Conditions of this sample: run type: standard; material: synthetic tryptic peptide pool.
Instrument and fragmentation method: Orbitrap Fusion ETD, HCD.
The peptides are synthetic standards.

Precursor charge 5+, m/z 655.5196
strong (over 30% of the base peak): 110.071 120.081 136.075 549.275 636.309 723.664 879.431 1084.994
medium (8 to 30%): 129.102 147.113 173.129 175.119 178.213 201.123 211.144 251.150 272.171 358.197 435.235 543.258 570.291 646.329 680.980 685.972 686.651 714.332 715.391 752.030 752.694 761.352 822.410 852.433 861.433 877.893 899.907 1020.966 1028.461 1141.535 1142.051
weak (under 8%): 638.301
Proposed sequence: ISDVAGPHGDHSC[+57.0215]SLQHLEQIIGSVSNYPR
ID confidence: highly likely, 90%
Other contenders: none
Monoisotopic mass: 3272.5633 Da; Precursor mass error: -0.5 ppm; Intensity explained: 67%; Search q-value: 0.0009; Measured neutral mass: 3272.562 Da
Identified fragments:
* 636.31 = y5+
* 723.66 = b20+++
* 879.43 = y8+
* 1084.99 = b20++
* 110.07 = imm. H
* 549.28 = y4+
* 136.08 = imm. Y
* 201.12 = b2+
* 680.98 = b19+++
* 761.35 = b21+++
* 435.24 = y3+
* 1141.54 = b21++
* 251.15 = internal-HL
* 272.17 = y2+
* 1020.97 = b19++
* 822.41 = y7+
* 173.13 = a2+
* 899.91 = b17++
* 1142.05 = b21++ 13C
* 175.12 = y1+